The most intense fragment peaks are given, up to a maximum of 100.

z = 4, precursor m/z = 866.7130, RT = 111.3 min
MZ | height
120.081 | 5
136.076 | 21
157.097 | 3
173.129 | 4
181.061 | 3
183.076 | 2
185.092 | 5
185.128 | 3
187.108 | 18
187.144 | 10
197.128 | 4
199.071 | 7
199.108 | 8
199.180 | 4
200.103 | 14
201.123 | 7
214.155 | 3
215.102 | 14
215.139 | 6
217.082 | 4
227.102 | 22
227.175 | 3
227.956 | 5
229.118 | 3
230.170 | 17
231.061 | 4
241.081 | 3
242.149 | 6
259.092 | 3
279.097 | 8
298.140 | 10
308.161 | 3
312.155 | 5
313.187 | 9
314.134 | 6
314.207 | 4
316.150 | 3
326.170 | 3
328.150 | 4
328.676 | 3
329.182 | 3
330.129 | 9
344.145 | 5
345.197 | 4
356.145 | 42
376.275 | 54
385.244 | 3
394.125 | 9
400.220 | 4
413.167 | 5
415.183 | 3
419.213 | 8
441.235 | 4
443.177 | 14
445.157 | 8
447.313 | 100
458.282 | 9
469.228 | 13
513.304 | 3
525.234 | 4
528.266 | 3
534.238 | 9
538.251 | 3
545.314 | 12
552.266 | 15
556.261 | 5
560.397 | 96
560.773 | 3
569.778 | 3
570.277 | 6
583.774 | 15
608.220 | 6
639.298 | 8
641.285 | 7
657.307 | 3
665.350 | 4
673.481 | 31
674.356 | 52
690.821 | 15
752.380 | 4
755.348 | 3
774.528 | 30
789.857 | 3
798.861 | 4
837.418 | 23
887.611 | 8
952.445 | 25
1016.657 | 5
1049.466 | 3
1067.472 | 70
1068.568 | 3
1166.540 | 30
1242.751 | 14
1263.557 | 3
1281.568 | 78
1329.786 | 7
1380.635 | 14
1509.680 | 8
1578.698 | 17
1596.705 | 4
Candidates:
1. [+229.1629]-DLSEYDDVDVESLLAQLSPEEITILAK[+229.1629] [near certain, 99%]
Modifications: a TMT 6/10/11-plex tag on the N-terminus and a TMT 6/10/11-plex tag on K27; Chemical formula: C148[13C]8H253N31[15N]2O54; Theoretical neutral mass: 3462.8275 Da; Precursor mass error: -1.3 ppm; Bond coverage: 21 of 26; Measured neutral mass: 3462.823 Da; Residues whose order the peaks leave open: L13-L17, P19-E20
Peak assignments: 136.076 Imm-Y | 157.097 internal SP-CO | 173.129 internal LS-CO | 185.092 internal SP | 185.128 internal LA | 187.108 internal DV-CO | 187.144 internal IT-CO | 197.128 internal IT-H2O | 199.071 internal SE-H2O | 199.108 internal PE-CO | 199.180 internal LL-CO | 200.103 internal AQ | 201.123 internal LS | 214.155 internal QL-CO | 215.102 internal DV | 215.139 internal IT | 217.082 internal SE | 227.102 internal PE | 227.175 internal LL | 229.118 internal VE | 230.170 whole tag | 231.061 internal DD | 241.081 internal EE-H2O | 242.149 internal QL | 259.092 internal EE | 279.097 internal YD | 298.140 internal VES-H2O | 313.187 internal LAQ | 314.134 internal SPE | 314.207 internal SLL | 316.150 internal VES | 329.182 internal QLS | 330.129 internal DDV | 344.145 internal DVE | 345.197 b1 | 356.145 internal PEE | 376.275 y1 | 385.244 internal SLLA | 394.125 internal YDD | 400.220 internal AQLS | 443.177 internal SPEE | 445.157 internal DDVD | 447.313 y2 | 458.282 b2 | 469.228 internal PEEI | 545.314 b3 | 560.397 y3 | 570.277 internal PEEIT | 673.481 y4 | 674.356 b4 | 774.528 y5 | 837.418 b5 | 887.611 y6 | 952.445 b6 | 1016.657 y7 | 1049.466 b7-H2O | 1067.472 b7 | 1166.540 b8 | 1242.751 y9 | 1263.557 b9-H2O | 1281.568 b9 | 1329.786 y10 | 1380.635 b10 | 1509.680 b11 | 1578.698 b12-H2O | 1596.705 b12

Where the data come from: Source species: Drosophila melanogaster. Conditions of this sample: material: embryos; time: 18-24 h after egg laying; extract: anti-HA immunoprecipitation; mixed conditions: BRWD3-HA IP and Oregon-R control IP, 3 replicates each. The digest was prepared with trypsin. Acquisition details: instrument Orbitrap Fusion, fragmentation HCD.